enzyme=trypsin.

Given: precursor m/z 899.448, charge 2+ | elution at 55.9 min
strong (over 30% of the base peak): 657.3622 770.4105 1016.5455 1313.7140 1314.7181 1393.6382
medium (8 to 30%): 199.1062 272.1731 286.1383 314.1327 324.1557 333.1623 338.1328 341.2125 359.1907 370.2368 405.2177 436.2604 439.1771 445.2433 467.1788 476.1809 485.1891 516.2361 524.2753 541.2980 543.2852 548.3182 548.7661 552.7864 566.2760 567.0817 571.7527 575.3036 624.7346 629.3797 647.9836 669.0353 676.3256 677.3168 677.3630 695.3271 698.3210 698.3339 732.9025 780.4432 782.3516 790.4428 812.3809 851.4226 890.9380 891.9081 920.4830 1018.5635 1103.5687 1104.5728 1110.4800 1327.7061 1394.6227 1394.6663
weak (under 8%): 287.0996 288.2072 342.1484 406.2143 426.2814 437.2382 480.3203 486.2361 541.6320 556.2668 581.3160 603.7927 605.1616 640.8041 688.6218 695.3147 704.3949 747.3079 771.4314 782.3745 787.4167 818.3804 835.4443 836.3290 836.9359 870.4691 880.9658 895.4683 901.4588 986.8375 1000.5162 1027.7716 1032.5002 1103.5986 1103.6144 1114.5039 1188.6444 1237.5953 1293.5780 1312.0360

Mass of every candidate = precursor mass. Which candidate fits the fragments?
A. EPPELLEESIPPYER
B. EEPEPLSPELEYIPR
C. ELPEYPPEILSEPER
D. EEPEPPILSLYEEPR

It's B: EEPEPLSPELEYIPR. In terms of matched b and y ions, the counts are 2 for A, 12 for B, 0 for C and 5 for D.

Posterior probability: 99%
Assigned peaks: {"y2": 272.1731, "SPE internal": 314.1327, "PEP internal": 324.1557, "b3-H2O": 338.1328, "PEPL internal": 437.2382, "b4-H2O": 467.1788, "b4": 485.1891, "PEPLS internal": 524.2753, "y9-H2O^2+": 543.2852, "y4": 548.3182, "y11^2+": 657.3622, "b6-H2O": 677.3168, "y5": 677.3630, "b6": 695.3271, "y13^2+": 770.4105, "b7": 782.3516, "y6": 790.4428, "precursor-NH3^2+": 890.9380, "y8": 1016.5455, "y9": 1103.5687, "y11": 1313.7140, "y11 isotope": 1314.7181}